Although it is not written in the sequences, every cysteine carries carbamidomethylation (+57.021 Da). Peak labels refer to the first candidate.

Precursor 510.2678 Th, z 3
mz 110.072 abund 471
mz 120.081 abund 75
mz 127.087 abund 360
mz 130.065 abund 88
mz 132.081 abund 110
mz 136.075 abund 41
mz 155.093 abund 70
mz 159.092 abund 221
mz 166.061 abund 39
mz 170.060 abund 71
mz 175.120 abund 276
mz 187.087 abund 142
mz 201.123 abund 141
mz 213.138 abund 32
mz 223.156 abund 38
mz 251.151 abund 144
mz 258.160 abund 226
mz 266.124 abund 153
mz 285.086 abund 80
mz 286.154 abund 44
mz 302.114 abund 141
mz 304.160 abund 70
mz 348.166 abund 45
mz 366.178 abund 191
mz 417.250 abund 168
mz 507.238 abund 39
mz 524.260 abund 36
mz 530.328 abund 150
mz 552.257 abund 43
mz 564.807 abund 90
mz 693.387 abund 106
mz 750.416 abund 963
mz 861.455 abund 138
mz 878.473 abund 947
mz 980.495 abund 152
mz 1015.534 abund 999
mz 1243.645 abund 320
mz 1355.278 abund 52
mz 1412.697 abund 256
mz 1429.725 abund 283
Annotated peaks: 110.072 is Imm-H; 136.075 is Imm-Y; 159.092 is Imm-W; 175.120 is y1; 223.156 is internal IH-CO; 251.151 is internal IH; 258.160 is a2; 266.124 is internal HQ; 286.154 is b2; 302.114 is internal WD; 304.160 is y2; 366.178 is internal DIH; 417.250 is y3; 530.328 is y4; 552.257 is internal WDIH; 564.807 is y9(2+); 693.387 is y5; 750.416 is y6; 861.455 is y7-NH3; 878.473 is y7; 1015.534 is y8; 1243.645 is y10; 1412.697 is y11-NH3; 1429.725 is y11
Likeliest peptide: VWDIHQGYLLER (confidence 99%)
Molecular formula: C71H105N19O19; Monoisotopic mass: 1527.7834 Da; Precursor error: -1.2 ppm; Matched intensity: 81%; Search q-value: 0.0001; Observed mass: 1527.782 Da; Order not shown by the fragments: none

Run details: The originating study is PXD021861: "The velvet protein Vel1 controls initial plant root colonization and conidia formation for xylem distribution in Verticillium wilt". Species: Verticillium dahliae JR2. Digested with trypsin. The peptides were measured on Q Exactive HF. Fragment m/z values are singly charged equivalents where a charge could be assigned, and as recorded otherwise.